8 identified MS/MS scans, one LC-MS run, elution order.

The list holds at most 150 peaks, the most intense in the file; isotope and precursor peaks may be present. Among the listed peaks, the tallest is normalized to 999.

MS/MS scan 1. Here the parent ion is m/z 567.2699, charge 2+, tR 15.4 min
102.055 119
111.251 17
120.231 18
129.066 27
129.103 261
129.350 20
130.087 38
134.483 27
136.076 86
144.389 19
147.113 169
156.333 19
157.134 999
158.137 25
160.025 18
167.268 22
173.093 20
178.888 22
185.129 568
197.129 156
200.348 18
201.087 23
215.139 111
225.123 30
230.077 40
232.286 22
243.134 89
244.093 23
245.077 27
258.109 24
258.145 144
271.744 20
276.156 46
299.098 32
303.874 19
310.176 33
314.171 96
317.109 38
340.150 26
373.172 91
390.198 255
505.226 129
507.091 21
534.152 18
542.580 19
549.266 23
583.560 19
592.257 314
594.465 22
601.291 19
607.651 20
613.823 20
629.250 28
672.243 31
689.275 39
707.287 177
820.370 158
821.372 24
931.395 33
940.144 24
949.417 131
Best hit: ALELDSN[Deamidated]NEK (95%)
Precursor mass error: +0.4 ppm | Share of listed intensity explained: 82% | Protein's organism: Mus musculus
Annotated peaks:
147.113,y1+
276.156,y2+
390.198,y3+
505.226,y4+
592.257,y5+
707.287,y6+
820.370,y7+
949.417,y8+
185.129,b2+
314.171,b3+
129.103,y1-H2O+
130.087,y1-NH3+
258.145,y2-H2O+
373.172,y3-NH3+
689.275,y6-H2O+
931.395,y8-H2O+
157.134,a2+
215.139,internal LE-CO
225.123,internal LE-H2O
230.077,internal N[Deamidated]N
243.134,internal LE
244.093,internal NE
299.098,internal SN[Deamidated]N-H2O
317.109,internal SN[Deamidated]N
102.055,immonium E
158.137,a2+ isotope
821.372,y7+ isotope

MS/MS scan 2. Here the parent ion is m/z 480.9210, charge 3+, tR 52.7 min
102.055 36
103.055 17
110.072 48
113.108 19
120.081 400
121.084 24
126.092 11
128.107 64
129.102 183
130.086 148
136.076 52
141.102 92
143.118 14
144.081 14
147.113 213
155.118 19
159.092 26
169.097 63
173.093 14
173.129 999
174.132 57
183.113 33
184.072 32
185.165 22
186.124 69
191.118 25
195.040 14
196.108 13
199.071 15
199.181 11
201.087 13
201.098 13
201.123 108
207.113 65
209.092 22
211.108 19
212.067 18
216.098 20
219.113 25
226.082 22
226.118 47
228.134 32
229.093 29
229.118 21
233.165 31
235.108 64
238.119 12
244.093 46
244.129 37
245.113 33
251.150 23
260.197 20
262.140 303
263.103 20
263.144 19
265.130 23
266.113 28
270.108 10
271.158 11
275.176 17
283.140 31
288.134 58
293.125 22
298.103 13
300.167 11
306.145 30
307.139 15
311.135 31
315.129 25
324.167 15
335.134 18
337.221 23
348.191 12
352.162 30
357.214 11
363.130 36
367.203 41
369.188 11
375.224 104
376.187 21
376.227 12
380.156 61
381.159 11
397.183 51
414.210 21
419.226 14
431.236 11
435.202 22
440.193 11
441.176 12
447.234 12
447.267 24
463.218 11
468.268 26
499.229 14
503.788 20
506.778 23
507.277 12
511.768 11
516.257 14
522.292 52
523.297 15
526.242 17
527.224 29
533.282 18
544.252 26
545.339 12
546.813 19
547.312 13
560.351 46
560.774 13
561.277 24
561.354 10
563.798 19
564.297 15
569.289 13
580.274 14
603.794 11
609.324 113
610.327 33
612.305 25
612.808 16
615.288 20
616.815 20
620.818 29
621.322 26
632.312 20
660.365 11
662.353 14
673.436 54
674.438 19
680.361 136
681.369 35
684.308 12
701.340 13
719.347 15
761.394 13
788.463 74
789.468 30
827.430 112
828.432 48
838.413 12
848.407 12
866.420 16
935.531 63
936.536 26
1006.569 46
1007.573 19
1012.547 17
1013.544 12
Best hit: SLNNK[Carbamidomethyl]FASFIDK (90%)
Precursor mass error: +0.2 ppm | Share of listed intensity explained: 62% | Protein's organism: Mus musculus
Annotated peaks:
147.113,y1+
262.140,y2+
375.224,y3+
522.292,y4+
609.324,y5+
680.361,y6+
827.430,y7+
1012.547,y8+
506.778,y8++
563.798,y9++
620.818,y10++
201.123,b2+
761.394,b6+
129.102,y1-H2O+
130.086,y1-NH3+
244.129,y2-H2O+
245.113,y2-NH3+
357.214,y3-H2O+
662.353,y6-H2O+
612.305,y10-NH3++
183.113,b2-H2O+
173.129,a2+
191.118,internal FA-CO
201.098,internal NN-CO
207.113,internal SF-CO
219.113,internal FA
228.134,internal LN
229.093,internal NN
229.118,internal ID
235.108,internal SF
288.134,internal FAS-H2O
300.167,internal NK[Carbamidomethyl]
306.145,internal FAS
348.191,internal SFI
376.187,internal FID
414.210,internal NNK[Carbamidomethyl]
419.226,internal ASFI
447.234,internal NK[Carbamidomethyl]F
463.218,internal SFID
561.277,internal NNK[Carbamidomethyl]F
120.081,immonium F
121.084,immonium F isotope
174.132,a2+ isotope
263.144,y2+ isotope
376.227,y3+ isotope
507.277,y8++ isotope
523.297,y4+ isotope
564.297,y9++ isotope
610.327,y5+ isotope
612.808,y10-NH3++ isotope
621.322,y10++ isotope
681.369,y6+ isotope
828.432,y7+ isotope
1013.544,y8+ isotope

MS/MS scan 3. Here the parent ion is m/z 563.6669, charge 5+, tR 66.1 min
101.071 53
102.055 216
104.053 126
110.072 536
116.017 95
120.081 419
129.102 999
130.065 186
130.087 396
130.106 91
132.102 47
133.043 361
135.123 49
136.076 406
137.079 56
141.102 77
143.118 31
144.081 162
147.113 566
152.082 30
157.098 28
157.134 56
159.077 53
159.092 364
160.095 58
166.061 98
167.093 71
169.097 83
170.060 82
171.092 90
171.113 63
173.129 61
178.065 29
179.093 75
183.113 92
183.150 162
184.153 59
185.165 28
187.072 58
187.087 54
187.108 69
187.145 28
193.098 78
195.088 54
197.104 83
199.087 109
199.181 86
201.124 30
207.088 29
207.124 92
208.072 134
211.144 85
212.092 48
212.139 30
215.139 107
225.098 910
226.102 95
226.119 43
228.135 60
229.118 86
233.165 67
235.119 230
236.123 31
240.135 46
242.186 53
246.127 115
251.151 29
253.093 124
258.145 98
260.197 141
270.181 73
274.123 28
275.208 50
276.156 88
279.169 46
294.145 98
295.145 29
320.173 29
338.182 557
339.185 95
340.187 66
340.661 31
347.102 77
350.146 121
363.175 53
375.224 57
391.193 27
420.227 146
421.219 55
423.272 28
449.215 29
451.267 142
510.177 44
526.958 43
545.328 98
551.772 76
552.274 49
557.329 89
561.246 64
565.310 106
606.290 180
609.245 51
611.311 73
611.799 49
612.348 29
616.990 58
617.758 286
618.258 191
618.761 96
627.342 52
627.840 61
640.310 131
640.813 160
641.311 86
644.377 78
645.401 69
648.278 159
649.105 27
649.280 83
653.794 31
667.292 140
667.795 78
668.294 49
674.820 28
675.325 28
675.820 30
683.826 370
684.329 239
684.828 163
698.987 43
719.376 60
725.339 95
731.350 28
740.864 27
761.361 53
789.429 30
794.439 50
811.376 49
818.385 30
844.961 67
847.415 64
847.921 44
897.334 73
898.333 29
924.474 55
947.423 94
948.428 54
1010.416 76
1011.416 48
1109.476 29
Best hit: SHLLNC[Carbamidomethyl]C[Carbamidomethyl]PHDVLSGTRMDLGEC[Carbamidomethyl]LK picked at isotope +2 (99%)
Share of listed intensity explained: 53% | Protein's organism: Mus musculus
Annotated peaks:
147.113,y1+
260.197,y2+
420.227,y3+
606.290,y5+
719.376,y6+
611.799,y10++
640.310,y11++
683.826,y12++
847.415,y15++
225.098,b2+
338.182,b3+
451.267,b4+
565.310,b5+
725.339,b6+
363.175,b6++
617.758,b10++
667.292,b11++
129.102,y1-H2O+
130.087,y1-NH3+
242.186,y2-H2O+
674.820,y12-H2O++
207.088,b2-H2O+
320.173,b3-H2O+
609.245,b10-NH3++
197.104,a2+
423.272,a4+
240.135,internal LSG-H2O
258.145,internal LSG
347.102,internal GEC[Carbamidomethyl]
350.146,internal PHD
449.215,internal PHDV
510.177,internal C[Carbamidomethyl]PHD
102.055,immonium E
104.053,immonium M
110.072,immonium H
133.043,immonium C(cam)
130.106,y1-H2O+ isotope
226.102,b2+ isotope
339.185,b3+ isotope
618.258,b10++ isotope
618.761,b10++ 2nd isotope
640.813,y11++ isotope
641.311,y11++ 2nd isotope
667.795,b11++ isotope
668.294,b11++ 2nd isotope
675.325,y12-H2O++ isotope
684.329,y12++ isotope
684.828,y12++ 2nd isotope
847.921,y15++ isotope

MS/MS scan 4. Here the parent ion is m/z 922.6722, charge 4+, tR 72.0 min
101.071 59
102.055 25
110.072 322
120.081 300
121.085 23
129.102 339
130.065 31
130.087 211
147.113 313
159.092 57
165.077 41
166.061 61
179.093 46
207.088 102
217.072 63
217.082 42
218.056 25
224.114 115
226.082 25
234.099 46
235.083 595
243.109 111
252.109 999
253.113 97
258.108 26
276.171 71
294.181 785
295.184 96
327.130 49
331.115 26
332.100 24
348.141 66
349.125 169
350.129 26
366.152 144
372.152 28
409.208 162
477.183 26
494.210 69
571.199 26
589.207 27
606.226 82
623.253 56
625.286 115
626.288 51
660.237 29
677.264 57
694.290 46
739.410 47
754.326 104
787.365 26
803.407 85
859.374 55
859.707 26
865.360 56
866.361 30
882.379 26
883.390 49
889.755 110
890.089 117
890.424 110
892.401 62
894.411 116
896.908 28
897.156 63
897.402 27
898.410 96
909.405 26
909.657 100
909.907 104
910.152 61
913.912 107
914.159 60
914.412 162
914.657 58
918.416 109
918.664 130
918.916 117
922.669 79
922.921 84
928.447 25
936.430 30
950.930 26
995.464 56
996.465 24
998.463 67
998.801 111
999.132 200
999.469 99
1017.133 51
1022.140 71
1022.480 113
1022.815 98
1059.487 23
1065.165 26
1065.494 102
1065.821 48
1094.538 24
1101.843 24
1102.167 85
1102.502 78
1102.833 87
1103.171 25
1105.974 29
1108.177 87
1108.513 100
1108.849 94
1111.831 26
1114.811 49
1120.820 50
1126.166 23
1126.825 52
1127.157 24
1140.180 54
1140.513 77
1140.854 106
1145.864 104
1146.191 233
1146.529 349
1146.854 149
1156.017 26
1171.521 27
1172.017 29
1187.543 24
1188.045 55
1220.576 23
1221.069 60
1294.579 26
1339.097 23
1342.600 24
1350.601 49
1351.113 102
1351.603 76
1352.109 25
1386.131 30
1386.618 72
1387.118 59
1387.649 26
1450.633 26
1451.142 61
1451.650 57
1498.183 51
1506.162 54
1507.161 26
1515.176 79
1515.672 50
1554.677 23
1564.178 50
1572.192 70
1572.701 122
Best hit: NHNQEAPNDQNQRC[Carbamidomethyl]NLRSTWEVIQESEDFK picked at isotope +1 (85%); none of these (15%)
Share of listed intensity explained: 62% | Protein's organism: Mus musculus
Annotated peaks:
147.113,y1+
294.181,y2+
409.208,y3+
625.286,y5+
754.326,y6+
882.379,y7+
995.464,y8+
1094.538,y9+
889.755,y21+++
998.463,y24+++
1022.140,y25+++
1065.165,y26+++
1145.864,y28+++
252.109,b2+
366.152,b3+
494.210,b4+
623.253,b5+
694.290,b6+
129.102,y1-H2O+
130.087,y1-NH3+
276.171,y2-H2O+
865.360,y7-NH3+
234.099,b2-H2O+
235.083,b2-NH3+
348.141,b3-H2O+
349.125,b3-NH3+
477.183,b4-NH3+
606.226,b5-NH3+
677.264,b6-NH3+
224.114,a2+
217.082,internal ES
243.109,internal NQ
258.108,internal QE
327.130,internal PND
372.152,internal NQE
101.071,immonium Q
102.055,immonium E
110.072,immonium H
120.081,immonium F
159.092,immonium W
121.085,immonium F isotope
253.113,b2+ isotope
295.184,y2+ isotope
350.129,b3-NH3+ isotope
626.288,y5+ isotope
866.361,y7-NH3+ isotope
883.390,y7+ isotope
890.089,y21+++ isotope
890.424,y21+++ 2nd isotope
996.465,y8+ isotope
998.801,y24+++ isotope
999.132,y24+++ 2nd isotope
999.469,y24+++ 3rd isotope
1022.480,y25+++ isotope
1022.815,y25+++ 2nd isotope
1065.494,y26+++ isotope
1065.821,y26+++ 2nd isotope
1146.191,y28+++ isotope
1146.529,y28+++ 2nd isotope
1146.854,y28+++ 3rd isotope

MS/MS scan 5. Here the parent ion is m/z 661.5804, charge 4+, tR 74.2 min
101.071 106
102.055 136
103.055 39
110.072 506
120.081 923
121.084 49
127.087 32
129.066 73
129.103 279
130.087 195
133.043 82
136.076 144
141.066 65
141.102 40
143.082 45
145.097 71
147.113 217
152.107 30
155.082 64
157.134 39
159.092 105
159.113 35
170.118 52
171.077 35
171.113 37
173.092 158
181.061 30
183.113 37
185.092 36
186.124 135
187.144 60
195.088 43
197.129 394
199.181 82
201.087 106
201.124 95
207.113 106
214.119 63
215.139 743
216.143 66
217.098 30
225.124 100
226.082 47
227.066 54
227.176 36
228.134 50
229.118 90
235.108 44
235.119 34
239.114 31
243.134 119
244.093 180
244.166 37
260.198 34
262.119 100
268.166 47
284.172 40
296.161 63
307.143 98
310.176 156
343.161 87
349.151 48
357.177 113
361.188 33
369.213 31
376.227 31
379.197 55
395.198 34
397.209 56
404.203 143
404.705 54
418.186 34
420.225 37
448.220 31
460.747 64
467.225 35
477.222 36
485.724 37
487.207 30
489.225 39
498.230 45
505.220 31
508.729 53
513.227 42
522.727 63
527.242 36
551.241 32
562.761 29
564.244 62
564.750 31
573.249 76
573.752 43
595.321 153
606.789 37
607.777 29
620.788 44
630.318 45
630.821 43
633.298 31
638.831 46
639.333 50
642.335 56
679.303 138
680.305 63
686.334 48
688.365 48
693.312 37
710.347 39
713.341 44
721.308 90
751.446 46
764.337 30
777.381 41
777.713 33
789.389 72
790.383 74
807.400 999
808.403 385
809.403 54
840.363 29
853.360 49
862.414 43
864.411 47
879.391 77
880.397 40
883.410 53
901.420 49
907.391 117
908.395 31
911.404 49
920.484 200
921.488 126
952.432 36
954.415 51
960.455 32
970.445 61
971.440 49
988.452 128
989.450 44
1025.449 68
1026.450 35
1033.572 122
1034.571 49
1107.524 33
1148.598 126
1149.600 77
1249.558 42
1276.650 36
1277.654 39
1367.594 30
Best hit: ELATC[Carbamidomethyl]RSTSFNVQDLLPDREYK picked at isotope +1 (98%)
Share of listed intensity explained: 65% | Protein's organism: Mus musculus
Annotated peaks:
147.113,y1+
310.176,y2+
595.321,y4+
710.347,y5+
807.400,y6+
404.203,y6++
920.484,y7+
460.747,y7++
1033.572,y8+
1148.598,y9+
1276.650,y10+
638.831,y10++
688.365,y11++
243.134,b2+
129.103,y1-H2O+
130.087,y1-NH3+
789.389,y6-H2O+
395.198,y6-H2O++
630.318,y10-NH3++
225.124,b2-H2O+
296.161,b3-H2O+
397.209,b4-H2O+
713.341,b6-H2O+
357.177,b6-H2O++
901.420,b8-H2O+
988.452,b9-H2O+
1249.558,b11-H2O+
102.055,a1+
215.139,a2+
145.097,internal AT-CO
155.082,internal AT-H2O
173.092,internal AT
186.124,internal NV-CO
199.181,internal LL-CO
201.124,internal DL-CO
207.113,internal SF-CO
214.119,internal NV
217.098,internal SF-H2O
227.176,internal LL
228.134,internal VQ
229.118,internal DL
235.108,internal SF
244.093,internal QD
262.119,internal FN
343.161,internal VQD
349.151,internal SFN
361.188,internal FNV
418.186,internal TC[Carbamidomethyl]R
448.220,internal SFNV
489.225,internal ATC[Carbamidomethyl]R
498.230,internal PDRE
505.220,internal TC[Carbamidomethyl]RS
564.244,internal DREY
101.071,immonium Q
120.081,immonium F
133.043,immonium C(cam)
136.076,immonium Y
121.084,immonium F isotope
216.143,a2+ isotope
404.705,y6++ isotope
630.821,y10-NH3++ isotope
639.333,y10++ isotope
808.403,y6+ isotope
809.403,y6+ 2nd isotope
921.488,y7+ isotope
989.450,b9-H2O+ isotope
1034.571,y8+ isotope
1149.600,y9+ isotope
1277.654,y10+ isotope

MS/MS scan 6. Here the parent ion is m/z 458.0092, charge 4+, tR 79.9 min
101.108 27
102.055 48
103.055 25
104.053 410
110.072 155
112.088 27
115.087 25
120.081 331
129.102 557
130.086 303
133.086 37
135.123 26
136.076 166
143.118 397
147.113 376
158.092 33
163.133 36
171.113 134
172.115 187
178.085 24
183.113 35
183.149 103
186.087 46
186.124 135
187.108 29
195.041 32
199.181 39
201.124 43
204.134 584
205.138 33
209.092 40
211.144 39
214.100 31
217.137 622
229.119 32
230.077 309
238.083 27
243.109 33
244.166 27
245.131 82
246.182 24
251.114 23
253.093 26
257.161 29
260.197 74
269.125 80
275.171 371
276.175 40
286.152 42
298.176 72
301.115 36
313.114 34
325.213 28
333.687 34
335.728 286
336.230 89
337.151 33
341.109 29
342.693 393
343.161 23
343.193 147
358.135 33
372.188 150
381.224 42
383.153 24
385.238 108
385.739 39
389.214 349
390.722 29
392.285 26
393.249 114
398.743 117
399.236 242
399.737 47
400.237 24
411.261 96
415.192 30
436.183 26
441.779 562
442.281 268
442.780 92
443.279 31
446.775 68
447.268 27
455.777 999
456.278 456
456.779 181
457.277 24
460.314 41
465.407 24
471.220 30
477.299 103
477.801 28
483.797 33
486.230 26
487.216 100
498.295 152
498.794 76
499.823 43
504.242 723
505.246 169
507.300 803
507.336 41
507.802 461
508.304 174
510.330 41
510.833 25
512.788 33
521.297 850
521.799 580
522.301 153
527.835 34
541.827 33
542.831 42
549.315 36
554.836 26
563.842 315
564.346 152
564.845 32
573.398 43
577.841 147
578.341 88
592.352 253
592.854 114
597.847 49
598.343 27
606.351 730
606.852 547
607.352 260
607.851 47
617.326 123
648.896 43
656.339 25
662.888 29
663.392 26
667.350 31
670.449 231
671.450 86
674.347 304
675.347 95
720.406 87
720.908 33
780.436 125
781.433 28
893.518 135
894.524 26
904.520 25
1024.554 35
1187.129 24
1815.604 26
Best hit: ERELRLLMLGLDNAGK picked at isotope +1 (99%)
Share of listed intensity explained: 65% | Protein's organism: Mus musculus
Annotated peaks:
147.113,y1+
204.134,y2+
275.171,y3+
389.214,y4+
504.242,y5+
617.326,y6+
674.347,y7+
286.152,b2+
415.192,b3+
342.693,b5++
399.236,b6++
455.777,b7++
521.297,b8++
577.841,b9++
606.351,b10++
662.888,b11++
720.406,b12++
129.102,y1-H2O+
130.086,y1-NH3+
186.124,y2-H2O+
187.108,y2-NH3+
257.161,y3-H2O+
372.188,y4-NH3+
486.230,y5-H2O+
487.216,y5-NH3+
656.339,y7-H2O+
269.125,b2-NH3+
667.350,b5-NH3+
333.687,b5-H2O++
780.436,b6-NH3+
390.722,b6-NH3++
893.518,b7-NH3+
446.775,b7-H2O++
447.268,b7-NH3++
1024.554,b8-NH3+
512.788,b8-NH3++
102.055,a1+
143.118,internal LG-CO
158.092,internal NA-CO
171.113,internal LG
186.087,internal NA
201.124,internal LD-CO
217.137,internal LM-CO
229.119,internal LD
230.077,internal DN
243.109,internal NAG
245.131,internal LM
301.115,internal DNA
343.161,internal LDN
358.135,internal DNAG
101.108,immonium K
104.053,immonium M
112.088,immonium R-NH3
205.138,y2+ isotope
276.175,y3+ isotope
343.193,b5++ isotope
399.737,b6++ isotope
400.237,b6++ 2nd isotope
456.278,b7++ isotope
456.779,b7++ 2nd isotope
457.277,b7++ 3rd isotope
505.246,y5+ isotope
521.799,b8++ isotope
522.301,b8++ 2nd isotope
578.341,b9++ isotope
606.852,b10++ isotope
607.352,b10++ 2nd isotope
607.851,b10++ 3rd isotope
663.392,b11++ isotope
675.347,y7+ isotope
720.908,b12++ isotope
781.433,b6-NH3+ isotope
894.524,b7-NH3+ isotope

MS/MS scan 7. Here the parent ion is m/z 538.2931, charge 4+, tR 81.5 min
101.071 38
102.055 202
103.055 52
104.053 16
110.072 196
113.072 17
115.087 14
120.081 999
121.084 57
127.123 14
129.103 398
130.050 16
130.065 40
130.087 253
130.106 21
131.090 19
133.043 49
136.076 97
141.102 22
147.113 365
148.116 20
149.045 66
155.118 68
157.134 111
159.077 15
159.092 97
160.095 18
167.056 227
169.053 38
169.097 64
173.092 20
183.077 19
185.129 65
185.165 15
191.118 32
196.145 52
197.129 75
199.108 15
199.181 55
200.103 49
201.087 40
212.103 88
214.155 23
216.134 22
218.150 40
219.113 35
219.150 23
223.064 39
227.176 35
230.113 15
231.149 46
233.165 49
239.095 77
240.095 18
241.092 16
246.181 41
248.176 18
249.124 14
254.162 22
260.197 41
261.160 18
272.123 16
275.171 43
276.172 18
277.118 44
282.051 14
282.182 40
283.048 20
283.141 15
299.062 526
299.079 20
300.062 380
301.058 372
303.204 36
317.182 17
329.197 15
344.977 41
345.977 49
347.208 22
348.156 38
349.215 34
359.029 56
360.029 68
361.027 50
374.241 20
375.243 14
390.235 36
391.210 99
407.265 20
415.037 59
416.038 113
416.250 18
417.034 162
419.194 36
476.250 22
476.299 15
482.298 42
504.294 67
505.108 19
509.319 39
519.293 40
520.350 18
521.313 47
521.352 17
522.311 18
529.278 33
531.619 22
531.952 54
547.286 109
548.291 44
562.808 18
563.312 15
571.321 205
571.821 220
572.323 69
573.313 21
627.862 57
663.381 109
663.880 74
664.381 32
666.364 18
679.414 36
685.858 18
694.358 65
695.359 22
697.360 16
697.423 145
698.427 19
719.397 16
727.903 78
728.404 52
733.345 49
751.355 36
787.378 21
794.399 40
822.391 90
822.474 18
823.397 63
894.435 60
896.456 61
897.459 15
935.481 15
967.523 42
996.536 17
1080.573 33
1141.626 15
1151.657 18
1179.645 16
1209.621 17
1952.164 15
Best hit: KFAEAFEAIPRALAENSGVK picked at isotope +2 (99%)
Share of listed intensity explained: 41%
Annotated peaks:
147.113,y1+
246.181,y2+
303.204,y3+
390.235,y4+
1141.626,y11+
571.321,y11++
627.862,y12++
663.381,y13++
727.903,y14++
347.208,b3+
476.250,b4+
547.286,b5+
694.358,b6+
894.435,b8+
666.364,b12++
129.103,y1-H2O+
130.087,y1-NH3+
562.808,y11-NH3++
329.197,b3-H2O+
230.113,b4-NH3++
529.278,b5-H2O+
248.176,a2+
519.293,a5+
272.123,internal AEA
282.182,internal AIP
348.156,internal FAE
419.194,internal FAEA
509.319,internal PRALA
102.055,immonium E
120.081,immonium F
121.084,immonium F isotope
131.090,y1-NH3+ isotope
148.116,y1+ isotope
548.291,b5+ isotope
563.312,y11-NH3++ isotope
571.821,y11++ isotope
572.323,y11++ 2nd isotope
663.880,y13++ isotope
664.381,y13++ 2nd isotope
695.359,b6+ isotope
728.404,y14++ isotope

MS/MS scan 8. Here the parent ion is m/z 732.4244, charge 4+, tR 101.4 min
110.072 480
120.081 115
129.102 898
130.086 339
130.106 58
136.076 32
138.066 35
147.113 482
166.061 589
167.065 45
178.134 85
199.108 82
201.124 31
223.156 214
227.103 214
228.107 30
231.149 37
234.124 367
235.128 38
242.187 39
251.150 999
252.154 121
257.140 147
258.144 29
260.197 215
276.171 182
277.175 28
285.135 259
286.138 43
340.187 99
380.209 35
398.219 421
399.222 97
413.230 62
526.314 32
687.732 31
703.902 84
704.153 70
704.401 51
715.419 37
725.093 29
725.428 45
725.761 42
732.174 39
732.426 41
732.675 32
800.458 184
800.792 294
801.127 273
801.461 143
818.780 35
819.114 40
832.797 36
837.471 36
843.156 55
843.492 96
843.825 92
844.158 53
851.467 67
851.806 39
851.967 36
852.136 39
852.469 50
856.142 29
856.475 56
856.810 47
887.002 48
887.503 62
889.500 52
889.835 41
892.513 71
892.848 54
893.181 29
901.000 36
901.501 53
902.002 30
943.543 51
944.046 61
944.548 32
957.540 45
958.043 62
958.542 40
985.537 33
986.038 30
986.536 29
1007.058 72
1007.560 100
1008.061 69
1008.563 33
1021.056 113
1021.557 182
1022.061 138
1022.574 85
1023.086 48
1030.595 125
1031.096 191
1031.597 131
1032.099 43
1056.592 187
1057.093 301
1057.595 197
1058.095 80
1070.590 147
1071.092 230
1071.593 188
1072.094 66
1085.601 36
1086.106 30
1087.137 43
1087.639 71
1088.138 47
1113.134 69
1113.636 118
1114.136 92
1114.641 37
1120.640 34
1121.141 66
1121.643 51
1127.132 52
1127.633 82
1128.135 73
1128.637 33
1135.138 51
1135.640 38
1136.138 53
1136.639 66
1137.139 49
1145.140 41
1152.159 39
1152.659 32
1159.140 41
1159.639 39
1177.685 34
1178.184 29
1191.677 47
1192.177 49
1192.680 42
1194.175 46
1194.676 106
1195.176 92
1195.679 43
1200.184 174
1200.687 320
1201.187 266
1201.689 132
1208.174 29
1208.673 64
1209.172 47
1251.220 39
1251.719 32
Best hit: IHFKPELPPERNQLIQRLPMGAVIK picked at isotope +2 (90%)
Share of listed intensity explained: 50% | Protein's organism: Mus musculus
Annotated peaks:
147.113,y1+
260.197,y2+
715.419,y7+
1030.595,y18++
1087.137,y19++
725.093,y19+++
1200.184,y21++
800.458,y21+++
843.156,y22+++
251.150,b2+
398.219,b3+
526.314,b4+
856.142,b22+++
129.102,y1-H2O+
130.086,y1-NH3+
242.187,y2-H2O+
725.428,y13-NH3++
1191.677,y21-NH3++
380.209,b3-H2O+
223.156,a2+
340.187,internal PEL
413.230,internal HFK
110.072,immonium H
120.081,immonium F
130.106,y1-H2O+ isotope
252.154,b2+ isotope
399.222,b3+ isotope
800.792,y21+++ isotope
801.127,y21+++ 2nd isotope
801.461,y21+++ 3rd isotope
843.492,y22+++ isotope
843.825,y22+++ 2nd isotope
844.158,y22+++ 3rd isotope
856.475,b22+++ isotope
856.810,b22+++ 2nd isotope
1031.096,y18++ isotope
1031.597,y18++ 2nd isotope
1032.099,y18++ 3rd isotope
1087.639,y19++ isotope
1088.138,y19++ 2nd isotope
1192.177,y21-NH3++ isotope
1192.680,y21-NH3++ 2nd isotope
1200.687,y21++ isotope
1201.187,y21++ 2nd isotope
1201.689,y21++ 3rd isotope

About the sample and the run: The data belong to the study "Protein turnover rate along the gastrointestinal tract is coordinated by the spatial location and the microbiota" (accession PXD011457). The specimen is from Mus musculus. The sample: fraction: SAX fraction pH 3. The proteins underwent trypsin digestion. Fragmentation | HCD.